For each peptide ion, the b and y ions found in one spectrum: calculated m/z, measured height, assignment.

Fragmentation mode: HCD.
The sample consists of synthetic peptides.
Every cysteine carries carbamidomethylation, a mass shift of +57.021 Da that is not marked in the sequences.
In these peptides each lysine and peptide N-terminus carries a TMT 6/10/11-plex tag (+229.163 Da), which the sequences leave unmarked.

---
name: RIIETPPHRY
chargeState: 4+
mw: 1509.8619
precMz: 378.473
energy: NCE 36
m_z: [193.639, 250.181, 286.651, 306.723, 335.177, 338.182, 371.245, 386.271, 421.768, 475.241, 499.355, 572.294, 587.351, 612.439, 669.347, 741.482]
ab: [170, 100, 50, 300, 60, 170, 1000, 90, 500, 530, 30, 890, 20, 30, 110, 90]
ion: ["b1++", "b2++", "y4++", "b3++", "y5++", "y2", "b4++", "b1", "b5++", "y3", "b2", "y4", "b8++", "b3", "y5", "b4"]

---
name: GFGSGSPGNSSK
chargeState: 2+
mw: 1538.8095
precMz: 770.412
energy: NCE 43
m_z: [287.192, 376.276, 409.732, 434.260, 463.308, 491.282, 550.340, 578.314, 635.335, 664.383, 721.404, 722.367, 818.457, 876.441, 905.489, 962.510, 990.484, 1049.542, 1077.516, 1106.564, 1164.548, 1253.632]
ab: [1000, 620, 40, 480, 410, 350, 530, 330, 480, 180, 140, 600, 830, 80, 100, 140, 150, 100, 50, 100, 40, 40]
ion: ["b1", "y1", "y6++", "b2", "y2", "b3", "y3", "b4", "b5", "y4", "y5", "b6", "y6", "b8", "y7", "y8", "b9", "y9", "b10", "y10", "b11", "y11"]

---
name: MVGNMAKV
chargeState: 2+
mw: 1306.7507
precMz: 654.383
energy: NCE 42
m_z: [118.086, 361.211, 460.279, 475.344, 517.301, 546.381, 595.843, 631.344, 677.422, 762.384, 791.465, 833.421, 848.486, 947.555]
ab: [10, 1000, 370, 360, 190, 330, 90, 500, 160, 300, 100, 240, 360, 210]
ion: ["y1", "b1", "b2", "y2", "b3", "y3", "b7++", "b4", "y4", "b5", "y5", "b6", "y6", "y7"]

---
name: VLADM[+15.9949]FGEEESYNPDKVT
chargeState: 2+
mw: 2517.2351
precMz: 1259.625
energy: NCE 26
m_z: [329.239, 442.323, 513.360, 576.392, 628.387, 775.422, 788.472, 902.514, 922.491, 979.512, 1065.578, 1108.555, 1150.562, 1152.610, 1200.096, 1237.597, 1281.652, 1366.640, 1410.695, 1596.759, 1730.778, 1890.863, 1942.858]
ab: [216, 189, 162, 703, 676, 81, 432, 189, 162, 27, 54, 54, 270, 135, 1000, 108, 108, 81, 27, 54, 54, 54, 54]
ion: ["b1", "b2", "b3", "y3", "b4", "b5", "y5", "y6", "b6", "b7", "y7", "b8", "b16++", "y8", "b17++", "b9", "y9", "b10", "y10", "y12", "b13", "y14", "b15"]

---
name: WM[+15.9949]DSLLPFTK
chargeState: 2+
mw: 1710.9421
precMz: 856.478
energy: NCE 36
m_z: [376.276, 416.250, 477.323, 563.285, 624.392, 678.312, 721.445, 765.344, 834.529, 878.428, 947.613, 991.512, 1034.645, 1149.672, 1235.633, 1296.707]
ab: [220, 200, 170, 30, 40, 110, 1000, 60, 170, 120, 50, 150, 190, 50, 10, 10]
ion: ["y1", "b1", "y2", "b2", "y3", "b3", "y4", "b4", "y5", "b5", "y6", "b6", "y7", "y8", "b8", "y9"]

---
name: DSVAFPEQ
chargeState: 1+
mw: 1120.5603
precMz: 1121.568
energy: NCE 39
m_z: [147.076, 276.119, 345.197, 373.172, 432.229, 520.240, 531.298, 602.335, 749.403]
ab: [60, 20, 480, 90, 980, 10, 1000, 750, 80]
ion: ["y1", "y2", "b1", "y3", "b2", "y4", "b3", "b4", "b5"]

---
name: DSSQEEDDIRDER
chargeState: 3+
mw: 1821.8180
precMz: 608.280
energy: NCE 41
m_z: [175.119, 288.148, 304.162, 344.690, 345.197, 402.204, 419.188, 432.229, 459.717, 519.261, 524.239, 647.320, 688.374, 696.305, 702.826, 739.821, 760.339, 776.362, 803.401, 824.860, 905.405, 1020.432, 1135.459, 1176.513]
ab: [390, 30, 1000, 770, 340, 100, 130, 130, 30, 220, 40, 220, 30, 10, 40, 70, 130, 140, 10, 20, 40, 90, 160, 20]
ion: ["y1", "y4++", "y2", "y5++", "b1", "y6++", "y3", "b2", "y7++", "b3", "y8++", "b4", "y5", "y11++", "b10++", "y12++", "b11++", "b5", "y6", "b12++", "b6", "b7", "b8", "y9"]

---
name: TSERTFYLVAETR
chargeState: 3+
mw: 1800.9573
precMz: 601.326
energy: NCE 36
m_z: [175.119, 276.167, 331.218, 352.200, 402.724, 405.209, 418.250, 476.246, 547.292, 557.790, 575.315, 614.332, 628.343, 663.866, 688.399, 699.385, 703.394, 736.381, 763.906, 814.430, 851.462, 951.510, 998.531, 1099.578, 1114.573, 1227.657, 1397.763]
ab: [360, 1000, 30, 130, 30, 40, 30, 180, 110, 120, 240, 320, 110, 340, 220, 370, 20, 40, 650, 130, 170, 10, 110, 130, 30, 40, 10]
ion: ["y1", "y2", "b1", "b4++", "b5++", "y3", "b2", "y4", "b3", "b7++", "y5", "b8++", "y10++", "b9++", "y6", "b10++", "b4", "y12++", "b11++", "b12++", "y7", "b6", "y8", "y9", "b7", "b8", "b10"]

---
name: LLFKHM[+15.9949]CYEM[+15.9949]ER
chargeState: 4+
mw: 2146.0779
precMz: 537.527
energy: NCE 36
m_z: [175.119, 304.162, 343.254, 366.579, 415.591, 451.197, 456.338, 468.935, 480.836, 523.289, 525.688, 549.365, 566.303, 580.240, 603.407, 622.883, 743.303, 903.333]
ab: [130, 40, 60, 200, 70, 40, 120, 40, 1000, 10, 10, 510, 20, 80, 50, 20, 110, 80]
ion: ["y1", "y2", "b1", "b5+++", "b6+++", "y3", "b2", "b7+++", "b4++", "b8+++", "y7++", "b5++", "b9+++", "y4", "b3", "b6++", "y5", "y6"]

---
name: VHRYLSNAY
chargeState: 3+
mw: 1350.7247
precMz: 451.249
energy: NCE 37
m_z: [182.081, 253.118, 311.703, 329.239, 393.235, 449.777, 466.298, 493.293, 550.314, 585.833, 622.399, 785.462, 1099.621]
ab: [390, 30, 160, 70, 110, 140, 50, 240, 1000, 30, 10, 10, 50]
ion: ["y1", "y2", "b3++", "b1", "b4++", "b5++", "b2", "b6++", "b7++", "b8++", "b3", "b4", "b7"]

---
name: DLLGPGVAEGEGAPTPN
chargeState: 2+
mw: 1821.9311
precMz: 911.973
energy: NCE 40
m_z: [133.061, 230.114, 331.161, 345.197, 428.214, 458.281, 571.365, 628.387, 725.440, 782.461, 881.529, 952.567, 1081.609, 1138.631, 1267.673, 1324.695, 1395.732]
ab: [70, 1000, 40, 360, 50, 300, 310, 250, 20, 240, 140, 90, 50, 10, 30, 40, 30]
ion: ["y1", "y2", "y3", "b1", "y4", "b2", "b3", "b4", "b5", "b6", "b7", "b8", "b9", "b10", "b11", "b12", "b13"]